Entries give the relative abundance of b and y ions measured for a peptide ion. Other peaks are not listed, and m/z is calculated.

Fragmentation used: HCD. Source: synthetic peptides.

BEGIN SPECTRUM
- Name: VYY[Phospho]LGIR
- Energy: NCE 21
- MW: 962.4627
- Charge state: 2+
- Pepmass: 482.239
Ion m/z,rel. int.,ion
175.119,30,y1
263.139,280,b2
288.203,20,y2
345.224,110,y3
432.704,350,y6++
458.309,210,y4
506.169,180,b3
619.253,40,b4
676.274,10,b5
701.338,1000,y5
789.358,10,b6
864.402,400,y6
END SPECTRUM

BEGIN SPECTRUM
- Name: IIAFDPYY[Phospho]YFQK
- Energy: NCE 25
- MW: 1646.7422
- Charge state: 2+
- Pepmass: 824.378
Ion m/z,rel. int.,ion
147.113,20,y1
227.175,480,b2
275.171,20,y2
298.213,360,b3
422.240,30,y3
445.281,40,b4
544.728,380,y7++
560.308,150,b5
585.303,70,y4
602.242,130,y8++
675.776,30,y9++
711.294,70,y10++
767.836,40,y11++
828.333,50,y5
991.396,60,y6
1063.454,10,b8
1088.449,1000,y7
1203.476,430,y8
1350.544,230,y9
1421.581,390,y10
END SPECTRUM

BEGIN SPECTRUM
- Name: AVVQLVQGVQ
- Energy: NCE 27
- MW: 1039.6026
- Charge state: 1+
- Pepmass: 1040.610
Ion m/z,rel. int.,ion
270.181,80,b3
398.240,410,b4
431.225,330,y4
511.324,1000,b5
530.293,150,y5
610.392,610,b6
643.377,100,y6
738.451,170,b7
795.472,480,b8
894.541,230,b9
END SPECTRUM

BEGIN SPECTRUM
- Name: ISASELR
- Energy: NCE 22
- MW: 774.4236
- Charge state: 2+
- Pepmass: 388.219
Ion m/z,rel. int.,ion
175.119,10,y1
201.123,260,b2
288.161,10,y5++
288.203,60,y2
331.677,20,y6++
417.246,30,y3
504.278,160,y4
575.315,700,y5
662.347,1000,y6
END SPECTRUM

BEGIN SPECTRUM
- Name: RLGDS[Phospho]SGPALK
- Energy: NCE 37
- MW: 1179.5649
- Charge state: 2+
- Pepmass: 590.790
Ion m/z,rel. int.,ion
147.113,1000,y1
260.197,480,y2
270.192,100,b2
331.234,70,y3
377.150,80,b7++
428.287,120,y4
442.241,440,b4
572.340,70,y6
753.293,750,b7
921.383,330,b9
1034.467,90,b10
END SPECTRUM

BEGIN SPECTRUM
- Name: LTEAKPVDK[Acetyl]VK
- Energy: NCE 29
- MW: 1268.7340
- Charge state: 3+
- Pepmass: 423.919
Ion m/z,rel. int.,ion
147.113,80,y1
215.139,90,b2
246.181,50,y2
364.221,100,y6++
416.287,80,y3
428.269,110,y7++
463.787,90,y8++
528.308,70,y9++
531.314,100,y4
578.832,420,y10++
630.382,50,y5
727.435,1000,y6
855.530,70,y7
926.567,90,y8
END SPECTRUM

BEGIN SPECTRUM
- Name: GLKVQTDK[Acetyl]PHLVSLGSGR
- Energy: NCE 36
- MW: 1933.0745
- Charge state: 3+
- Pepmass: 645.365
Ion m/z,rel. int.,ion
171.113,50,b2
175.119,130,y1
299.208,80,b3
376.194,230,y4
398.276,300,b4
463.264,170,y9++
489.278,60,y5
511.791,200,y10++
573.817,60,b10++
576.310,600,y6
596.844,170,y11++
654.357,50,y12++
675.378,660,y7
704.881,270,y13++
742.409,130,b7
768.910,160,y14++
788.462,540,y8
818.444,230,y15++
912.515,60,b8
925.521,230,y9
1022.574,1000,y10
1192.680,60,y11
1307.707,70,y12
1408.754,140,y13
END SPECTRUM

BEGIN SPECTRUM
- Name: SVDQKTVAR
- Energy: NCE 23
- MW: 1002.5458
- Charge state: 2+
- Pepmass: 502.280
Ion m/z,rel. int.,ion
175.119,130,y1
187.108,280,b2
246.156,60,y2
302.135,140,b3
345.224,70,y3
351.716,400,y6++
409.230,1000,y7++
430.193,90,b4
446.272,420,y4
458.764,90,y8++
558.288,60,b5
574.367,260,y5
659.336,60,b6
702.426,180,y6
817.453,580,y7
829.441,70,b8
END SPECTRUM

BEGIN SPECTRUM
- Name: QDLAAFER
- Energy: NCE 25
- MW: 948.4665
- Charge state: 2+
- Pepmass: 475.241
Ion m/z,rel. int.,ion
175.119,110,y1
244.093,230,b2
297.156,30,y5++
304.162,130,y2
353.698,50,y6++
357.177,130,b3
428.214,30,b4
451.230,600,y3
522.267,1000,y4
593.304,810,y5
706.388,410,y6
821.415,160,y7
END SPECTRUM

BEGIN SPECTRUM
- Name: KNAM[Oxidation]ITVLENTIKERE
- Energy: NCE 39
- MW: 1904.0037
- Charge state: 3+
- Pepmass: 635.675
Ion m/z,rel. int.,ion
148.060,973,y1
304.162,432,y2
314.182,81,b3
337.695,54,y5++
338.178,243,b6++
388.219,135,y6++
433.204,405,y3
445.241,162,y7++
461.218,243,b4
509.762,54,y8++
561.299,1000,y4
566.304,162,y9++
574.302,216,b5
666.362,108,y11++
674.383,540,y5
774.418,405,b7
775.431,486,y6
887.502,81,b8
889.474,675,y7
1016.544,54,b9
1018.516,513,y8
1131.600,405,y9
1230.669,162,y10
1331.717,135,y11
END SPECTRUM

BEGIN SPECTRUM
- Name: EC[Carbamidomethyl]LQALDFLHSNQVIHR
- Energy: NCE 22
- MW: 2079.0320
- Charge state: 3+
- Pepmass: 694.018
Ion m/z,rel. int.,ion
290.081,207,b2
403.165,69,b3
495.765,34,y8++
602.260,34,b5
625.841,103,y10++
683.355,517,y11++
739.897,621,y12++
775.415,1000,y13++
839.445,621,y14++
895.987,586,y15++
END SPECTRUM

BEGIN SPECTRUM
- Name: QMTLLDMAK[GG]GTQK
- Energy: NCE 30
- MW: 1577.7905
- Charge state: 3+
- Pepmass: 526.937
Ion m/z,rel. int.,ion
147.113,290,y1
260.106,130,b2
275.171,60,y2
338.193,170,y5++
361.154,70,b3
373.711,220,y6++
376.219,120,y3
433.241,1000,y4
439.232,280,y7++
474.238,90,b4
496.745,190,y8++
553.287,500,y9++
587.322,60,b5
602.297,40,b10++
609.829,110,y10++
660.353,170,y11++
675.378,830,y5
702.349,170,b6
746.416,750,y6
877.456,350,y7
992.483,500,y8
1105.567,160,y9
END SPECTRUM

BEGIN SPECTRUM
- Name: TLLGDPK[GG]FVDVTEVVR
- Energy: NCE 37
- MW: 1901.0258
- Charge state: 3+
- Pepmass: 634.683
Ion m/z,rel. int.,ion
175.119,240,y1
215.139,720,b2
274.187,80,y2
328.223,30,b3
373.256,160,y3
500.271,50,b5
502.298,200,y4
603.346,620,y5
653.362,80,y10++
701.888,890,y11++
759.402,20,y12++
817.441,1000,y7
844.454,20,y14++
916.510,620,y8
1063.578,880,y9
1305.716,100,y10
1402.769,60,y11
END SPECTRUM